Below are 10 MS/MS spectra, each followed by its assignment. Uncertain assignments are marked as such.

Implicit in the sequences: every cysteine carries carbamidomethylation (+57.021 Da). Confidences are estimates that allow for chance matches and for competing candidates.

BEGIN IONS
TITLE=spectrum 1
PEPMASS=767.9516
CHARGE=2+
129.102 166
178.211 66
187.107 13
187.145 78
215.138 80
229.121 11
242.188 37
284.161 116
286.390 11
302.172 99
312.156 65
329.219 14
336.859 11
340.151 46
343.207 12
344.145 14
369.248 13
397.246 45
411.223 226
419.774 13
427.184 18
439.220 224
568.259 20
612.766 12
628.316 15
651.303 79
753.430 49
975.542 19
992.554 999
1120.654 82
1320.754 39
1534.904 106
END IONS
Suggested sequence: TISLKPAAPLAEAPR, 0.90
Calculated monoisotopic mass: 1533.8879 Da; Backbone bonds with an ion: 6 of 14; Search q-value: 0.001; Taxon: Trichoplusia ni; Order taken from the database: T1-I2, P6-A8, P9-E12, A13-R15
Annotated peaks: a2 at 187.145 | b2 at 215.138 | internal LK at 242.188 | b3-H2O at 284.161 | b3 at 302.172 | internal SLK at 329.219 | y3 at 343.207 | b4-H2O at 397.246 | internal PLAE at 411.223 | y7 at 753.430 | y10-NH3 at 975.542 | y10 at 992.554 | y11 at 1120.654 | y13 at 1320.754 | precursor at 1534.904

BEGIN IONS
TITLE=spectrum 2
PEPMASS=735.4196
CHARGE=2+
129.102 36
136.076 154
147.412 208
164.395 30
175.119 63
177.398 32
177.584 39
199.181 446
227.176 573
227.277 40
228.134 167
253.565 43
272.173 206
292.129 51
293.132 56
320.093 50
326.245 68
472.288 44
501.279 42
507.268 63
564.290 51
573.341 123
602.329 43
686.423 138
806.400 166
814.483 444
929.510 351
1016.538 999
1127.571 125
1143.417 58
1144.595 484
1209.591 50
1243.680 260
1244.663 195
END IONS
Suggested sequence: LIVQSN[Deamidated]QLTSLPR, 0.99
Calculated monoisotopic mass: 1468.8249 Da; Backbone bonds with an ion: 10 of 12; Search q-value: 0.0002; Order taken from the database: S10-L11
Annotated peaks: y1 at 175.119 | a2 at 199.181 | b2 at 227.176 | internal VQ at 228.134 | y2 at 272.173 | b3 at 326.245 | y4 at 472.288 | y10-NH3++ at 564.290 | y5 at 573.341 | y6 at 686.423 | y7 at 814.483 | y8 at 929.510 | y9 at 1016.538 | y10-NH3 at 1127.571 | y10 at 1144.595 | y11 at 1243.680

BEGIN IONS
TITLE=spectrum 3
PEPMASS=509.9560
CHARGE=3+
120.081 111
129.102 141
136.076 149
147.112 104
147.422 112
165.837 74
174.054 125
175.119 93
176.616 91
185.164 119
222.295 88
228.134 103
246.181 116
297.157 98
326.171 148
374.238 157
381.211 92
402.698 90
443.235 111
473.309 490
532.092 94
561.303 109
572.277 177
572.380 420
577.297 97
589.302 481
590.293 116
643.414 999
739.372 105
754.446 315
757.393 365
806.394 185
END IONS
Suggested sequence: W[Dioxidation]KLEPAQAVVQVK, 0.85; none of these, 0.15
Calculated monoisotopic mass: 1526.8457 Da; Backbone bonds with an ion: 8 of 12; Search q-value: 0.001; Taxon: Trichoplusia ni; Order taken from the database: W1-E4, P5-A6
Annotated peaks: y1-H2O at 129.102 | y1 at 147.112 | internal VQ at 228.134 | y2 at 246.181 | internal PAQ at 297.157 | y3 at 374.238 | b7++ at 443.235 | y4 at 473.309 | a4 at 561.303 | b4-NH3 at 572.277 | y5 at 572.380 | b4 at 589.302 | y6 at 643.414 | b6-H2O at 739.372 | y7-NH3 at 754.446 | b6 at 757.393

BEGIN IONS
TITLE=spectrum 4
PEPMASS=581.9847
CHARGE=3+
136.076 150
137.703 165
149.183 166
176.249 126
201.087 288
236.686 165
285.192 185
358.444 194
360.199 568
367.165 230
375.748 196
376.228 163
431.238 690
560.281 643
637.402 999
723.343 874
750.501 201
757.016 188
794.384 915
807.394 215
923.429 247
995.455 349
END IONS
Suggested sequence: [Carbamyl]-IKPAALIAEAYEAGQR, 0.80; none of these, 0.20
Annotated peaks: imm. Y at 136.076 | internal AE at 201.087 | b2 at 285.192 | y3 at 360.199 | b7++ at 375.748 | y4 at 431.238 | y5 at 560.281 | b6 at 637.402 | y6 at 723.343 | b7 at 750.501 | y7 at 794.384 | y8 at 923.429

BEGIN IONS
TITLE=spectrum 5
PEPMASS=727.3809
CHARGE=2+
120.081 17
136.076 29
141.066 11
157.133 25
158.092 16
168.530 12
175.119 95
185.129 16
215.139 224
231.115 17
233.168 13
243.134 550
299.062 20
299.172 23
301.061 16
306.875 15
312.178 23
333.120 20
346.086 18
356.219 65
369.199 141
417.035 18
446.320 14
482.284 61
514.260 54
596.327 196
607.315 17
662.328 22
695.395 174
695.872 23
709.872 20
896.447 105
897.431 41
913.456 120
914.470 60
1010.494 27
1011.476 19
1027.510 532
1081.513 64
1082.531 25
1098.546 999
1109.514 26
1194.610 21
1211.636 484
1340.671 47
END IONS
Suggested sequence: LEIANW[Dioxidation]VNLGHR, 0.90
Calculated monoisotopic mass: 1452.7474 Da; Backbone bonds with an ion: 10 of 11; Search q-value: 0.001; Taxon: Trichoplusia ni; Order taken from the database: N5-W6
Annotated peaks: internal IA-CO at 157.133 | y1-NH3 at 158.092 | y1 at 175.119 | internal IA at 185.129 | a2 at 215.139 | b2 at 243.134 | internal IAN at 299.172 | y2 at 312.178 | internal NW[Dioxidation] at 333.120 | b3 at 356.219 | y3 at 369.199 | y4 at 482.284 | y8++ at 514.260 | y5 at 596.327 | y11-NH3++ at 662.328 | y6 at 695.395 | y7-NH3 at 896.447 | y8 at 1027.510 | y9-NH3 at 1081.513 | y9 at 1098.546 | y10-NH3 at 1194.610 | y10 at 1211.636 | y11 at 1340.671

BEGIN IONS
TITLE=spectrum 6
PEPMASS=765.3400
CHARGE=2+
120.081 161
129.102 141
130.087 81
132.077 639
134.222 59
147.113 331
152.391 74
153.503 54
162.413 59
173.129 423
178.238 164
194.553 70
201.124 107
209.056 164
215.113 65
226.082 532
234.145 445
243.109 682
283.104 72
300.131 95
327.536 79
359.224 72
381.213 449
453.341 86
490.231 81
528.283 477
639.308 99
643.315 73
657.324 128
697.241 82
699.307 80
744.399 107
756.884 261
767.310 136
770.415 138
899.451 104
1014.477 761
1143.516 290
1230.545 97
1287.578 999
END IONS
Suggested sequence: NQGSEN[Deamidated]ELEFFSK, 0.99
Calculated monoisotopic mass: 1528.6682 Da; Backbone bonds with an ion: 11 of 12; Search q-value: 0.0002; Taxon: Trichoplusia ni; Order taken from the database: N1-Q2
Annotated peaks: imm. F at 120.081 | y1-H2O at 129.102 | y1-NH3 at 130.087 | y1 at 147.113 | a2 at 215.113 | b2-NH3 at 226.082 | y2 at 234.145 | b2 at 243.109 | b3-NH3 at 283.104 | b3 at 300.131 | y3 at 381.213 | y4 at 528.283 | y5-H2O at 639.308 | y5 at 657.324 | y12-H2O++ at 699.307 | y6 at 770.415 | y7 at 899.451 | y8 at 1014.477 | y9 at 1143.516 | y10 at 1230.545 | y11 at 1287.578

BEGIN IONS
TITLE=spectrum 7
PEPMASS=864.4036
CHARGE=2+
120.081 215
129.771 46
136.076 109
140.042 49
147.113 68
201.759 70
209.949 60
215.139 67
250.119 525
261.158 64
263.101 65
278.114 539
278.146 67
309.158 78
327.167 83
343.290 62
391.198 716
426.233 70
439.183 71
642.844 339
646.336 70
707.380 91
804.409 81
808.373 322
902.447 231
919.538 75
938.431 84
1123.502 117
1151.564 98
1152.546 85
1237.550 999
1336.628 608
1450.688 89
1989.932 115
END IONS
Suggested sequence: NYLVNDTVCCEVLK via the M+1 peak, 0.75; NYLVN[Deamidated]DTVCCEVLK, 0.10; none of these, 0.15
Taxon: Trichoplusia ni
Annotated peaks (best match): imm. Y at 136.076 | y1 at 147.113 | a2 at 250.119 | b2 at 278.114 | b3 at 391.198 | y6 at 808.373 | y9 at 1123.502 | y10 at 1237.550 | y11 at 1336.628

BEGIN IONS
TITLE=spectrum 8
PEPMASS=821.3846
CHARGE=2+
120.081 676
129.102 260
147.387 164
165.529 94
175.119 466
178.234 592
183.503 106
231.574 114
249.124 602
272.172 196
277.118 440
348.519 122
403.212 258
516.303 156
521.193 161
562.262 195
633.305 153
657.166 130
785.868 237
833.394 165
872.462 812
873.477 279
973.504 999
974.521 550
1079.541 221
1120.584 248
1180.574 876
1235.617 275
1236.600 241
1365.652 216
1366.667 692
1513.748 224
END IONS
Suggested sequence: FEEDFTGGELIMPR via the M+1 peak, 0.99
Calculated monoisotopic mass: 1639.7552 Da; Backbone bonds with an ion: 9 of 13; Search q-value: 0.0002; Taxon: Trichoplusia ni; Order taken from the database: F1-E2, G7-L10
Annotated peaks: imm. F at 120.081 | y1 at 175.119 | a2 at 249.124 | y2 at 272.172 | b2 at 277.118 | y3 at 403.212 | y4 at 516.303 | b4 at 521.193 | y8 at 872.462 | y9 at 973.504 | y10 at 1120.584 | y11 at 1235.617

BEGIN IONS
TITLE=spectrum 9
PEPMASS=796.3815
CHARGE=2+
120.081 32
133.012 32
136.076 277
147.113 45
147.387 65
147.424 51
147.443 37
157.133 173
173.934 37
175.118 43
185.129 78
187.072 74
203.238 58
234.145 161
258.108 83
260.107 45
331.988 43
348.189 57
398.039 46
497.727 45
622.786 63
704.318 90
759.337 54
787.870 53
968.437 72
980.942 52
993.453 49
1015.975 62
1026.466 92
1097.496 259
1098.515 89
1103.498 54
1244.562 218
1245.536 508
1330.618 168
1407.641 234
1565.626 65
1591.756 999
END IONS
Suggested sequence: ALYFANEHYNISK + a sodium ion in place of a proton (+21.982 Da) (site open), 0.90
Annotated peaks: imm. F at 120.081 | imm. Y at 136.076 | y1 at 147.113 | a2 at 157.133 | b2 at 185.129 | y2 at 234.145 | b3 at 348.189 | y10++ at 622.786 | y11++ at 704.318 | precursor-NH3++ at 787.870 | b8 at 968.437 | y8 at 1026.466 | y9 at 1097.496 | y10 at 1244.562 | b10 at 1245.536 | y11 at 1407.641 | precursor at 1591.756

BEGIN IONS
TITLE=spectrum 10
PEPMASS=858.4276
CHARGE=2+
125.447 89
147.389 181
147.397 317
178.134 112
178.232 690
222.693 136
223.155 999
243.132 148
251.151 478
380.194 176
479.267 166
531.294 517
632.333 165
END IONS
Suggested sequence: HIEVLSEM[Oxidation]QTPTWK via the M+1 peak, 0.90
Calculated monoisotopic mass: 1713.8396 Da; Backbone bonds with an ion: 4 of 13; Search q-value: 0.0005; Order taken from the database: H1-I2, L5-T10, P11-K14
Annotated peaks: a2 at 223.155 | internal IE at 243.132 | b2 at 251.151 | b3 at 380.194 | b4 at 479.267 | y4 at 531.294

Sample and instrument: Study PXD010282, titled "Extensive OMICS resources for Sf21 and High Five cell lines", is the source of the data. Species in the dataset: Spodoptera frugiperda and Trichoplusia ni. Digestion: trypsin. The peak lists were processed by MaxQuant, which moves fragments of known charge to their 1+ m/z.